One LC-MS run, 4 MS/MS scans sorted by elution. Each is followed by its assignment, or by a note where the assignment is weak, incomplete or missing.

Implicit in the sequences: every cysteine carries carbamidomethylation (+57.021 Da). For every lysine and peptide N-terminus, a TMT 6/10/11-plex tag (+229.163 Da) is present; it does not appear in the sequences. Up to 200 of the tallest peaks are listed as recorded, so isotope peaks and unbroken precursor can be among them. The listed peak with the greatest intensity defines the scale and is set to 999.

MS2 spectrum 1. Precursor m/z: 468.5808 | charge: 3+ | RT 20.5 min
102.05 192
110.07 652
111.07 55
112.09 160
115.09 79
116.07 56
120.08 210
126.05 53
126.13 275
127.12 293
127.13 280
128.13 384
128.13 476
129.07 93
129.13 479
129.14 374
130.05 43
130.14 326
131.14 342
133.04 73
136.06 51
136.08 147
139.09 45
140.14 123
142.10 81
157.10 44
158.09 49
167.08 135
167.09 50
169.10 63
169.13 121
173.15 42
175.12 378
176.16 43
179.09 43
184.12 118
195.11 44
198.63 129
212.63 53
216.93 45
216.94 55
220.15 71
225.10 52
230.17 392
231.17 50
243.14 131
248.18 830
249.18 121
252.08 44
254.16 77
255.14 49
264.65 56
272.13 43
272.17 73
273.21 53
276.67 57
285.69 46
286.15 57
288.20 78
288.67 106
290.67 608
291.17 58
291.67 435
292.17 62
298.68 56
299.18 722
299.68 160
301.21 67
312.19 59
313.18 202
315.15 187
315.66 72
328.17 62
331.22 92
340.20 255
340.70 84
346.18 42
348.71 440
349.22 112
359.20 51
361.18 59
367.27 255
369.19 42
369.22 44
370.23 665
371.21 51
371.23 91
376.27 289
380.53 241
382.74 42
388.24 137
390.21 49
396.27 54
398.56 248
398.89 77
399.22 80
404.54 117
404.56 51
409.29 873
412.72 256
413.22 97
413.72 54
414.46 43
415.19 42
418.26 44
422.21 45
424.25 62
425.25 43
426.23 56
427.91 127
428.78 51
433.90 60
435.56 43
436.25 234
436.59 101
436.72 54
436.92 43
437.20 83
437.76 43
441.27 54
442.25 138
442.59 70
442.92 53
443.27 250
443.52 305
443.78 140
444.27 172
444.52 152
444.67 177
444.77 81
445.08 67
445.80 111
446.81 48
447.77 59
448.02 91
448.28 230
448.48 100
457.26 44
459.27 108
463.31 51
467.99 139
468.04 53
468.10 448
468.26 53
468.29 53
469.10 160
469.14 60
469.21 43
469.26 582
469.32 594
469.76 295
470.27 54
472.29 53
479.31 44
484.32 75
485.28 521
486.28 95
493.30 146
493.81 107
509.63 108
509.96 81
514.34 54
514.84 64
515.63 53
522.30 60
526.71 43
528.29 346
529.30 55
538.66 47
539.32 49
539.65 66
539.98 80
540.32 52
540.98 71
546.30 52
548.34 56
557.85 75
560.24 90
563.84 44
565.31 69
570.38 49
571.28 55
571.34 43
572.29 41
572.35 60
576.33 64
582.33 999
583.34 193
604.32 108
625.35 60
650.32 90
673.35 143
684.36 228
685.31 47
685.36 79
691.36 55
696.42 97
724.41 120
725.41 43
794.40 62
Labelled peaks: 112.09 R-NH3 immonium | 126.13 tag reporter | 127.12 tag reporter | 127.13 tag reporter | 128.13 tag reporter | 128.13 tag reporter | 129.13 tag reporter | 129.14 tag reporter | 130.14 tag reporter | 131.14 tag reporter | 158.09 y1-NH3 | 175.12 y1 | 230.17 cleaved tag | 231.17 cleaved tag M+1 | 243.14 y4²⁺ | 272.13 y2-NH3 | 331.22 b1 | 371.21 y3-NH3 | 459.27 b2 | 485.28 y4 | 486.28 y4 M+1 | 528.29 b3-H3PO4 | 529.30 b3-H3PO4 M+1 | 565.31 y5-NH3 | 582.33 y5 | 583.34 y5 M+1 | 625.35 b4-H3PO4 | 724.41 b5-H3PO4 | 725.41 b5-H3PO4 M+1
Likeliest peptide: TQS(ph)PVPPVNR
Estimated confidence: near certain, 99%
Other candidates: none close

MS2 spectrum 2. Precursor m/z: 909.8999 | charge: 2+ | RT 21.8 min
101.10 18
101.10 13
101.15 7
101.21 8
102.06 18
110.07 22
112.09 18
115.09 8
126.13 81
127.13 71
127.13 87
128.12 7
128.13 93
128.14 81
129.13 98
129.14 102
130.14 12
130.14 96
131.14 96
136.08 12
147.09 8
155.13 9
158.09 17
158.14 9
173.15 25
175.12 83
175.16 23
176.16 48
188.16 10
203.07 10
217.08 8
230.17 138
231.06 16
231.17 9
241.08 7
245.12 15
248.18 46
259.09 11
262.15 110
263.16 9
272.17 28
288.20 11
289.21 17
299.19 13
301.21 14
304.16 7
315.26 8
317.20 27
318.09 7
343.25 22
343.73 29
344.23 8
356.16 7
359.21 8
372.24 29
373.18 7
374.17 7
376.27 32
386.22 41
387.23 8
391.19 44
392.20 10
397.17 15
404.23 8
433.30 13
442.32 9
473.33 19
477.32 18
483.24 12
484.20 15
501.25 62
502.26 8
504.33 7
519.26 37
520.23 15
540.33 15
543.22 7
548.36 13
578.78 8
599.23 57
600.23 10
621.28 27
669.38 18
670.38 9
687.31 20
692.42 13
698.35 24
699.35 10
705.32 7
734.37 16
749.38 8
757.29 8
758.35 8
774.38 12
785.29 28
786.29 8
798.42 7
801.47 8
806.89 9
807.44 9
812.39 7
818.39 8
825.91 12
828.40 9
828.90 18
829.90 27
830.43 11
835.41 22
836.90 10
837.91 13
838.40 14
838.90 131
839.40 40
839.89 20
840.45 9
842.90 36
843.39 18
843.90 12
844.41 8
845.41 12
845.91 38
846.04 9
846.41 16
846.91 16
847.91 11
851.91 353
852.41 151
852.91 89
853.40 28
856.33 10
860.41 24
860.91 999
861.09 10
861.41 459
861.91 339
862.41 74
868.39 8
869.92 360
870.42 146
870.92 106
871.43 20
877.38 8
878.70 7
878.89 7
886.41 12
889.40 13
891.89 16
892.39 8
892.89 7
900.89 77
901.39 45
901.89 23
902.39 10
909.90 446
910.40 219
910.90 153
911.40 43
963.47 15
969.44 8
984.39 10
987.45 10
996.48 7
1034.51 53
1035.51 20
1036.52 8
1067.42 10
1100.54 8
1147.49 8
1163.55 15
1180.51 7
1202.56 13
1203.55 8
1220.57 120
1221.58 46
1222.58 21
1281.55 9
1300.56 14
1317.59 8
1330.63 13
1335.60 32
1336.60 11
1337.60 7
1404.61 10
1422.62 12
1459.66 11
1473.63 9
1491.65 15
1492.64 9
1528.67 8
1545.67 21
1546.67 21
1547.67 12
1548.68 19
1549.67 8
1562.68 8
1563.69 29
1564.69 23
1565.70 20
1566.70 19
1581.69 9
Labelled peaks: 102.06 E immonium | 112.09 R-NH3 immonium | 126.13 tag reporter | 127.13 tag reporter | 127.13 tag reporter | 128.12 tag reporter | 128.13 tag reporter | 128.14 tag reporter | 129.13 tag reporter | 129.14 tag reporter | 130.14 tag reporter | 130.14 tag reporter | 131.14 tag reporter | 158.09 y1-NH3 | 175.12 y1 | 203.07 int SD | 217.08 int ES | 230.17 cleaved tag | 231.17 cleaved tag M+1 | 241.08 int EE-H2O | 245.12 y2-NH3 | 259.09 int EE | 262.15 y2 | 263.16 y2 M+1 | 373.18 y3-H2O | 374.17 y3-NH3 | 386.22 b2-H3PO4 | 387.23 b2-H3PO4 M+1 | 391.19 y3 | 392.20 y3 M+1 | 397.17 b1 | 484.20 b2 | 501.25 b3-H3PO4 | 502.26 b3-H3PO4 M+1 | 520.23 y4 | 599.23 b3 | 600.23 b3 M+1 | 621.28 y5 | 687.31 b5-H3PO4 | 734.37 y6 | 757.29 a5 | 758.35 b6-H3PO4 | 785.29 b5 | 786.29 b5 M+1 | 818.39 y7-NH3 | 835.41 y7 | 856.33 b6 | 860.91 precursor-H3PO4²⁺ | 861.41 precursor-H3PO4²⁺ M+1 | 861.91 precursor-H3PO4²⁺ M+2 | 862.41 precursor-H3PO4²⁺ M+3 | 886.41 b7-H3PO4 | 900.89 precursor-H2O²⁺ | 901.39 precursor-H2O²⁺ M+1 | 901.89 precursor-H2O²⁺ M+2 | 902.39 precursor-H2O²⁺ M+3 | 909.90 precursor²⁺ | 910.40 precursor²⁺ M+1 | 910.90 precursor²⁺ M+2 | 911.40 precursor²⁺ M+3 | 963.47 y8 | 984.39 b7 | 987.45 b8-H3PO4 | 1034.51 y9 | 1035.51 y9 M+1 | 1036.52 y9 M+2 | 1067.42 b8-H2O | 1100.54 b9-H3PO4 | 1163.55 y10 | 1180.51 b9-H2O | 1202.56 y11-H2O | 1220.57 y11 | 1221.58 y11 M+1 | 1222.58 y11 M+2 | 1281.55 b10-H2O | 1317.59 y12-H2O | 1330.63 b11-H3PO4 | 1335.60 y12 | 1336.60 y12 M+1 | 1337.60 y12 M+2 | 1404.61 y13-H2O | 1422.62 y13 | 1459.66 b12-H3PO4
Likeliest peptide: S(ph)SDGEAQTLTEESR
Estimated confidence: likely, 80%
Other candidates: SS(ph)DGEAQTLTEESR (long shot, 20%)
The site of the modification is ambiguous.

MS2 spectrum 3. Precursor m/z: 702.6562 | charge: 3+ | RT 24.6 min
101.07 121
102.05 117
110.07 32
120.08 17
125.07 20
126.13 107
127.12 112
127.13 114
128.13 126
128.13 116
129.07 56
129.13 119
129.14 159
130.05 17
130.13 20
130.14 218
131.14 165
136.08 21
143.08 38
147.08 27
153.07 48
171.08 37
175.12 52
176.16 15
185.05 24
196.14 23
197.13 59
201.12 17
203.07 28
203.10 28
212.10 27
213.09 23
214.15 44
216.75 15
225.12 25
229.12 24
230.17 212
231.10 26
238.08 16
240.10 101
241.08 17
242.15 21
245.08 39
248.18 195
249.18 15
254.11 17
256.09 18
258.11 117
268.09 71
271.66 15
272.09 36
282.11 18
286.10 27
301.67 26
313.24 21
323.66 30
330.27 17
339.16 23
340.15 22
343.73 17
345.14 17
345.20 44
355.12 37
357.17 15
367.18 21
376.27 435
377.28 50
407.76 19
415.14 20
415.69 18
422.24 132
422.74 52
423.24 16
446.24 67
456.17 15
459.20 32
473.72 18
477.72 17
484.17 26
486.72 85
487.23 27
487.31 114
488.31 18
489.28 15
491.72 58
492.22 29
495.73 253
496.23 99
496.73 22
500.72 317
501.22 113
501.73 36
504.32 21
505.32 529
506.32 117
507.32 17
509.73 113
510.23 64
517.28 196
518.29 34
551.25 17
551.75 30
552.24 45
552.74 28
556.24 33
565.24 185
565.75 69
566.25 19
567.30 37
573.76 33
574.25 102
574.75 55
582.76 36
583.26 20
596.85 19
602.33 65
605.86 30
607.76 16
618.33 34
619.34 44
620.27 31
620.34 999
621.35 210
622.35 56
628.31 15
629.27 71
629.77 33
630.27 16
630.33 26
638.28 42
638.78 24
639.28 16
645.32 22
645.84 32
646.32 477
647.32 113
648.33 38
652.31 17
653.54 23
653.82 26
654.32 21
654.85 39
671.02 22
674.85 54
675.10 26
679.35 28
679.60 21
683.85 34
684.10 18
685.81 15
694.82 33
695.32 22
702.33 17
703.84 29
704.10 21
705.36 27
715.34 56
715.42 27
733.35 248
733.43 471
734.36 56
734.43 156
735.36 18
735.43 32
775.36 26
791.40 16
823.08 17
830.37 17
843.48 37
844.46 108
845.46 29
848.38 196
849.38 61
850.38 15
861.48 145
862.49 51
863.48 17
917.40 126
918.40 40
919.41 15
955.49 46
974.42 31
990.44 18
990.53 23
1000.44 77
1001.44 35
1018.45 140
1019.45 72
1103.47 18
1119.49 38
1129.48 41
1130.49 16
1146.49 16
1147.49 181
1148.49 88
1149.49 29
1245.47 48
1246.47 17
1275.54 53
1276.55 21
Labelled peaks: 101.07 Q immonium | 102.05 E immonium | 126.13 tag reporter | 127.12 tag reporter | 127.13 tag reporter | 128.13 tag reporter | 128.13 tag reporter | 129.13 tag reporter | 129.14 tag reporter | 130.13 tag reporter | 130.14 tag reporter | 131.14 tag reporter | 185.05 int SD-H2O | 201.12 int LD-CO | 203.07 int SD | 203.10 int TE-CO | 213.09 int TE-H2O | 214.15 int QL-CO | 229.12 int LD | 230.17 cleaved tag | 231.10 int TE | 240.10 int EQ-H2O | 242.15 int QL | 245.08 int DE | 258.11 int EQ | 301.67 y3-H2O²⁺ | 345.20 b1 | 357.17 int QLD | 376.27 y1 | 377.28 y1 M+1 | 422.24 y5-H2O²⁺ | 422.74 y5-H2O²⁺ M+1 | 423.24 y5-H2O²⁺ M+2 | 446.24 b2 | 487.31 y2-H2O | 488.31 y2-H2O M+1 | 489.28 a3 | 505.32 y2 | 506.32 y2 M+1 | 507.32 y2 M+2 | 517.28 b3 | 518.29 b3 M+1 | 602.33 y3-H2O | 618.33 a4 | 620.34 y3 | 621.35 y3 M+1 | 622.35 y3 M+2 | 628.31 b4-H2O | 646.32 b4 | 647.32 b4 M+1 | 648.33 b4 M+2 | 705.36 a5 | 715.34 b5-H2O | 715.42 y4-H2O | 733.35 b5 | 733.43 y4 | 734.36 b5 M+1 | 734.43 y4 M+1 | 735.36 b5 M+2 | 735.43 y4 M+2 | 830.37 b6-H2O | 843.48 y5-H2O | 844.46 y5-NH3 | 845.46 y5-NH3 M+1 | 848.38 b6 | 849.38 b6 M+1 | 850.38 b6 M+2 | 861.48 y5 | 862.49 y5 M+1 | 863.48 y5 M+2 | 917.40 b7-H3PO4 | 918.40 b7-H3PO4 M+1 | 919.41 b7-H3PO4 M+2 | 990.53 y6 | 1018.45 b8-H3PO4 | 1019.45 b8-H3PO4 M+1 | 1147.49 b9-H3PO4 | 1148.49 b9-H3PO4 M+1 | 1245.47 b9 | 1246.47 b9 M+1 | 1275.54 b10-H3PO4 | 1276.55 b10-H3PO4 M+1
Likeliest peptide: DTAESDS(ph)TEQLDEK
Estimated confidence: near certain, 99%
Other candidates: none close

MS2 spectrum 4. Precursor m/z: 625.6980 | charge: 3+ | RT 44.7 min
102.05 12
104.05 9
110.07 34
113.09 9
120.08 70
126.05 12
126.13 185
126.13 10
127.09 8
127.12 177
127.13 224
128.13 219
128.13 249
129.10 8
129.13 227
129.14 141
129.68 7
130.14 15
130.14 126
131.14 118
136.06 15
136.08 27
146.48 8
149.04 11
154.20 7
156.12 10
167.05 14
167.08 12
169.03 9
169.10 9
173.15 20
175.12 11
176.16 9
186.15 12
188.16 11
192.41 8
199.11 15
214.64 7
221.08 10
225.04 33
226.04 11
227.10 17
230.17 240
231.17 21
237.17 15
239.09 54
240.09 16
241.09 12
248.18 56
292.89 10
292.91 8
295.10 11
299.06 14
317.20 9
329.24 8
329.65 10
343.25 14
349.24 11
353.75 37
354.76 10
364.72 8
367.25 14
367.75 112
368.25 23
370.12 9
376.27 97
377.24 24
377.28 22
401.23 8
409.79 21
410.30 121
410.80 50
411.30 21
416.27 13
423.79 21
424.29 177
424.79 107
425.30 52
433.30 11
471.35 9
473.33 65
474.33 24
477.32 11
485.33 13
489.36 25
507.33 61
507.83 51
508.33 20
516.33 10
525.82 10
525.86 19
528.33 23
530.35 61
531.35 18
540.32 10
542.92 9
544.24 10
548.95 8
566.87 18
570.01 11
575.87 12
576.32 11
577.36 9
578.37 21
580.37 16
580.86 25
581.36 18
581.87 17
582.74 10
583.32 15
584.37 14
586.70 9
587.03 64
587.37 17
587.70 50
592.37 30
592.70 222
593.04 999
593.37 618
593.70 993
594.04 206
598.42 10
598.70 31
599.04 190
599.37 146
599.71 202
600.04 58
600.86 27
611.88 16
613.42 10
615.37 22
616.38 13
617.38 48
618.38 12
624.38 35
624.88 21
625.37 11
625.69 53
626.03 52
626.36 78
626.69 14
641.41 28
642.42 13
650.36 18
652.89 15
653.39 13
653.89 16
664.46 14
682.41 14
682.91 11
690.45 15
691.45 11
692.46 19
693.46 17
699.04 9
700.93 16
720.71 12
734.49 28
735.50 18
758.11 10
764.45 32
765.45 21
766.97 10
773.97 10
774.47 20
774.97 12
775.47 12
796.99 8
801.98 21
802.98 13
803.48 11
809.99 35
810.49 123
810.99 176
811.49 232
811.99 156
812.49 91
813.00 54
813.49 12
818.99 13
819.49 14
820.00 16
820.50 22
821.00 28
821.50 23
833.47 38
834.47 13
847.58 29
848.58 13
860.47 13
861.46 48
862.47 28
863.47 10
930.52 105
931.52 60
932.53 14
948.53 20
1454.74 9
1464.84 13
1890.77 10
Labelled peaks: 120.08 F immonium | 126.13 tag reporter | 126.13 tag reporter | 127.12 tag reporter | 127.13 tag reporter | 128.13 tag reporter | 128.13 tag reporter | 129.13 tag reporter | 129.14 tag reporter | 130.14 tag reporter | 130.14 tag reporter | 131.14 tag reporter | 230.17 cleaved tag | 231.17 cleaved tag M+1 | 237.17 y2²⁺ | 349.24 a1 | 367.75 b2²⁺ | 368.25 b2²⁺ M+1 | 376.27 y1 | 377.24 b1 | 377.28 y1 M+1 | 424.29 b3²⁺ | 424.79 b3²⁺ M+1 | 425.30 b3²⁺ M+2 | 473.33 y2 | 474.33 y2 M+1 | 507.33 b5-H3PO4²⁺ | 507.83 b5-H3PO4²⁺ M+1 | 508.33 b5-H3PO4²⁺ M+2 | 530.35 y3 | 531.35 y3 M+1 | 580.86 b6-H3PO4²⁺ | 581.36 b6-H3PO4²⁺ M+1 | 581.87 b6-H3PO4²⁺ M+2 | 593.04 precursor-H3PO4³⁺ | 593.37 precursor-H3PO4³⁺ M+1 | 593.70 precursor-H3PO4³⁺ M+2 | 594.04 precursor-H3PO4³⁺ M+3 | 599.37 y4-H2O | 617.38 y4 | 625.69 precursor³⁺ | 626.03 precursor³⁺ M+1 | 652.89 b8-H3PO4²⁺ | 653.39 b8-H3PO4²⁺ M+1 | 653.89 b8-H3PO4²⁺ M+2 | 700.93 y9-H3PO4²⁺ | 734.49 b2 | 735.50 b2 M+1 | 764.45 y5 | 765.45 y5 M+1 | 833.47 y6-H3PO4 | 834.47 y6-H3PO4 M+1 | 847.58 b3 | 848.58 b3 M+1 | 930.52 y7-H3PO4 | 931.52 y7-H3PO4 M+1 | 932.53 y7-H3PO4 M+2
Likeliest peptide: FKIPS(ph)FSGPK
Estimated confidence: near certain, 99%
Other candidates: none close

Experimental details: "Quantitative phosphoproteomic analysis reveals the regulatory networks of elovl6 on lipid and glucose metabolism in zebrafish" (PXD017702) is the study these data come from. Species of origin: Danio rerio. Sample details: material: liver; extract: IMAC phosphopeptide enrichment; tmt mix: wild type and elovl6 knockout livers. Proteins were cut into peptides with trypsin. Fragment spectra were generated by HCD and measured on Q Exactive Plus.